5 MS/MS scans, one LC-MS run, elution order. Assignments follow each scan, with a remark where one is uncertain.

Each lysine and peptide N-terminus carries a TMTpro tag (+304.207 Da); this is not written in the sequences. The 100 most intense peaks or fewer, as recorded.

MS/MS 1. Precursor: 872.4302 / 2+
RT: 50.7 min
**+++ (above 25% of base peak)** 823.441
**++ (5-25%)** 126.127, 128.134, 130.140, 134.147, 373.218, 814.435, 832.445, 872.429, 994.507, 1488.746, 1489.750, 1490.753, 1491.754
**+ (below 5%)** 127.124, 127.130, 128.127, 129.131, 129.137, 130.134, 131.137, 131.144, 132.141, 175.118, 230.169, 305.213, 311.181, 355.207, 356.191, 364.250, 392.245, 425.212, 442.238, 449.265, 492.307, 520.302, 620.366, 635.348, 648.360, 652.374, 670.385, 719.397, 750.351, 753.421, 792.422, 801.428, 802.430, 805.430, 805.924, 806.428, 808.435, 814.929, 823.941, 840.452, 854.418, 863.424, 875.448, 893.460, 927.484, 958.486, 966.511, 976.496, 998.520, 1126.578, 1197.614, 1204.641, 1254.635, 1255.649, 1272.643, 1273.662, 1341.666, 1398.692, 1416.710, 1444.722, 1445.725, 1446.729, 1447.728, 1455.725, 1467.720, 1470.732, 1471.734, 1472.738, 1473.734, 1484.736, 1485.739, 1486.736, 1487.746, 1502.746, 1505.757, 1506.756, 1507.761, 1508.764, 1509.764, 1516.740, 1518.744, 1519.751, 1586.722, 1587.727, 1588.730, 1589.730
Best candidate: SGAQASSTPLS(ph)PTR
Chance of being right: 99%
Annotation:
reporter 126.13
reporter 127.12
reporter 127.13
reporter 128.13
reporter 128.13
reporter 129.13
reporter 129.14
reporter 130.13
reporter 130.14
reporter 131.14
reporter 131.14
reporter 132.14
reporter 134.15
y1 175.12
intact tag 305.21
y3-H2O 355.21
y3-NH3 356.19
a1 364.25
y3 373.22
b1 392.25
y4-H3PO4 442.24
b2 449.27
a3 492.31
b3 520.30
a4 620.37
b4 648.36
y6-H3PO4 652.37
b5 719.40
y6 750.35
y7-H3PO4 753.42
parent-H3PO4^2 823.44
parent-H3PO4^2 iso1 823.94
y8-H3PO4 840.45
parent-H2O^2 863.42
parent^2 872.43
b7-H2O 875.45
b7 893.46
y9-H3PO4 927.48
a8 966.51
b8-H2O 976.50
b8 994.51
y10-H3PO4 998.52
y11-H3PO4 1126.58
y12-H3PO4 1197.61
b10 1204.64
y13-H3PO4 1254.64
b11-H3PO4 1273.66

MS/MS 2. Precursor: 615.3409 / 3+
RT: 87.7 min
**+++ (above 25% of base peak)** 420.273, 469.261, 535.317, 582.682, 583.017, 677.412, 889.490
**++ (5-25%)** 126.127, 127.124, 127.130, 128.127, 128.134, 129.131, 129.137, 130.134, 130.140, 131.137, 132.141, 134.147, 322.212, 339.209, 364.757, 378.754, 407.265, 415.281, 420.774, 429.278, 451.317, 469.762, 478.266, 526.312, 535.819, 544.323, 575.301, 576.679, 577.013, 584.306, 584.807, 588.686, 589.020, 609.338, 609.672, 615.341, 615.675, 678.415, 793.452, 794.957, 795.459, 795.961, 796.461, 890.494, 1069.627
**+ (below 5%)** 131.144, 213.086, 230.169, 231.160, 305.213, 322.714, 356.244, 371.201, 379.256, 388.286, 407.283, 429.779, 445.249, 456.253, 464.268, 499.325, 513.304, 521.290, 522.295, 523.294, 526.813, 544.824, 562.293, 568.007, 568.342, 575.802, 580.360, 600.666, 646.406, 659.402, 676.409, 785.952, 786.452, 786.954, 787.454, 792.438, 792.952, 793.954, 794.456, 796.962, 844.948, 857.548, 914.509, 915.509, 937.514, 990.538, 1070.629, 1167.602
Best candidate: RLS(ph)LTPDPEK
Chance of being right: 99%
Annotation:
reporter 126.13
reporter 127.12
reporter 127.13
reporter 128.13
reporter 128.13
reporter 129.13
reporter 129.14
reporter 130.13
reporter 130.14
reporter 131.14
reporter 131.14
reporter 132.14
reporter 134.15
internal PD 213.09
b1^2 231.16
intact tag 305.21
b3-H3PO4^2 322.21
b3-H3PO4^2 iso1 322.71
y3^2 339.21
b3^2 371.20
b4-H3PO4^2 378.75
b4-H3PO4^2 iso1 379.26
b5-H3PO4^2 429.28
b5-H3PO4^2 iso1 429.78
y5^2 445.25
y1 451.32
b5-H2O^2 469.26
b5-H2O^2 iso1 469.76
b5^2 478.27
b7-H3PO4^2 535.32
b7-H3PO4^2 iso1 535.82
b7-H2O^2 575.30
b7-H2O^2 iso1 575.80
y2 580.36
parent-H3PO4^3 582.68
parent-H3PO4^3 iso1 583.02
b7^2 584.31
b7^2 iso1 584.81
parent-H2O^3 609.34
parent-H2O^3 iso1 609.67
parent^3 615.34
parent^3 iso1 615.68
y3-H2O 659.40
y3 677.41
y3 iso1 678.42
y4 792.44
b5-H3PO4 857.55
y5 889.49
y5 iso1 890.49
b5-H2O 937.51
y6 990.54
b7-H3PO4 1069.63
b7-H3PO4 iso1 1070.63
b7 1167.60

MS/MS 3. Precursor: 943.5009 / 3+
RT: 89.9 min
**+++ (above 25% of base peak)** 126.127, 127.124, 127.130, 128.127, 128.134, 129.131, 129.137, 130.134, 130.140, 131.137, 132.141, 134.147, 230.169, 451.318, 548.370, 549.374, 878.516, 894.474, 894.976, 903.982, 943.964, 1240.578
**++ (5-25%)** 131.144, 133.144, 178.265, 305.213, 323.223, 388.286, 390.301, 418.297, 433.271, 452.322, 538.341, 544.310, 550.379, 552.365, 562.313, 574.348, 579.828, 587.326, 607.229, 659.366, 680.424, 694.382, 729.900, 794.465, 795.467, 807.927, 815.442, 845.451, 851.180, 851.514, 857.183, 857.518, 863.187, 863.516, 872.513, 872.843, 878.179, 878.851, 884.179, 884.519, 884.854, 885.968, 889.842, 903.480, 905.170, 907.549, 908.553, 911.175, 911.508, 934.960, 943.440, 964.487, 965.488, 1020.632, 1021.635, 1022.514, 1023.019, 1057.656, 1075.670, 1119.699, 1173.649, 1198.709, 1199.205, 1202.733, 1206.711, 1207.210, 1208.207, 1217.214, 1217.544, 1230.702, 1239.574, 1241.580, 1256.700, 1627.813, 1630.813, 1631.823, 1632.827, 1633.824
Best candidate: ISS(ph)KS(ph)PGHM(ox)VILNQTK
Chance of being right: 65%
Other contenders: IS(ph)SKS(ph)PGHM(ox)VILNQTK (30%)
Annotation (first sequence):
reporter 126.13
reporter 127.12
reporter 127.13
reporter 128.13
reporter 128.13
reporter 129.13
reporter 129.14
reporter 130.13
reporter 130.14
reporter 131.14
reporter 131.14
reporter 132.14
reporter 133.14
reporter 134.15
intact tag 305.21
a1 390.30
b1 418.30
y1 451.32
y1 iso1 452.32
y2 552.37
b3-H3PO4 574.35
b5-H3PO4^2 587.33
y3 680.42
y4 794.47
y4 iso1 795.47
y5 907.55
y5 iso1 908.55
y6 1020.63
y6 iso1 1021.64
y7 1119.70
b5-H3PO4 1173.65
y8-CH4SO 1202.73

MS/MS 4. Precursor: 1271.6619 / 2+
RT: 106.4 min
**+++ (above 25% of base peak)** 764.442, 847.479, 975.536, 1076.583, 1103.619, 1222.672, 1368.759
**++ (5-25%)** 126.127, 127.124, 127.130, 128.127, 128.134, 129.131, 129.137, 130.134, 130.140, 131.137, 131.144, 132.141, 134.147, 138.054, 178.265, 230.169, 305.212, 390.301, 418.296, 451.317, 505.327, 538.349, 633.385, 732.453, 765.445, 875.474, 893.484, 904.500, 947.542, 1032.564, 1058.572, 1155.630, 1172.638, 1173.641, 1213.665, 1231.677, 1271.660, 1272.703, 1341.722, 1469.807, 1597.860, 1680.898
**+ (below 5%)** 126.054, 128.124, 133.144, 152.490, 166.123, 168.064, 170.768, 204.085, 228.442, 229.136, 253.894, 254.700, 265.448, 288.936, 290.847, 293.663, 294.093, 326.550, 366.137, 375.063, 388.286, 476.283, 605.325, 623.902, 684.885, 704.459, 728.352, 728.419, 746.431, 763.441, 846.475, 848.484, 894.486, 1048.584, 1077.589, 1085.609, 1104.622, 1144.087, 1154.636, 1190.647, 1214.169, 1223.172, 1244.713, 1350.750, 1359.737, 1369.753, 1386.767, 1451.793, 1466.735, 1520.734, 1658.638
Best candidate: LSQVN(deam)GAT(ph)PVSPIEPESK
Chance of being right: 90%
Annotation:
reporter 126.13
reporter 127.12
reporter 127.13
reporter 128.12
reporter 128.13
reporter 128.13
reporter 129.13
reporter 129.14
reporter 130.13
reporter 130.14
reporter 131.14
reporter 131.14
reporter 132.14
reporter 133.14
reporter 134.15
intact tag 305.21
a1 390.30
b1 418.30
y1 451.32
b2 505.33
y2 538.35
b3 633.39
y10-H2O^2 684.89
a4 704.46
b4 732.45
y4-H2O 746.43
y4 764.44
y4 iso1 765.45
b5 847.48
b5 iso1 848.48
y5-H2O 875.47
y5 893.48
y5 iso1 894.49
b6 904.50
a7 947.54
b7 975.54
b8-H3PO4 1058.57
y7-H2O 1085.61
y7 1103.62
y7 iso1 1104.62
b9-H3PO4 1155.63
y8-H2O 1172.64
y8-H2O iso1 1173.64
y8 1190.65
parent-H3PO4^2 1222.67
parent-H3PO4^2 iso1 1223.17
parent^2 1271.66
b11-H3PO4 1341.72
y10-H2O 1368.76
y10-H2O iso1 1369.75
y10 1386.77
y11-H3PO4 1469.81
y13-H3PO4 1597.86
b14-H3PO4 1680.90

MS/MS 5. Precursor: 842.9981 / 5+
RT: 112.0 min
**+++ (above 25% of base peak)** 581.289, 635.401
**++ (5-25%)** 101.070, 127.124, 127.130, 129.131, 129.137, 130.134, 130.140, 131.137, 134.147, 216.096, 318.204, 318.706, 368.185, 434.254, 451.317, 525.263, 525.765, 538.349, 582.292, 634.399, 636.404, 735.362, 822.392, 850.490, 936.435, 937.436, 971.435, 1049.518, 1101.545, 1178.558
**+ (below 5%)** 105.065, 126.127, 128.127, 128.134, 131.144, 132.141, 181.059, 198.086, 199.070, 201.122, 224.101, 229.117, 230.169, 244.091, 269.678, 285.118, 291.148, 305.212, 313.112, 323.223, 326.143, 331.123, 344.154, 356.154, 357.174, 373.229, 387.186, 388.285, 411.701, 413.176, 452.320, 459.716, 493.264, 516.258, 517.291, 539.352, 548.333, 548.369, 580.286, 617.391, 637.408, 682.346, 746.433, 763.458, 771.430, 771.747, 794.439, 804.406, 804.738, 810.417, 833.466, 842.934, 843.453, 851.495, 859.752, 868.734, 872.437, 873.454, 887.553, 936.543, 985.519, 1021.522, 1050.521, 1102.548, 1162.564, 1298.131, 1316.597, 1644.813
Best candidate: no confident match

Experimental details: Sample details: fraction: 5. Proteins were cut into peptides with trypsin. The experiment used HCD for fragmentation.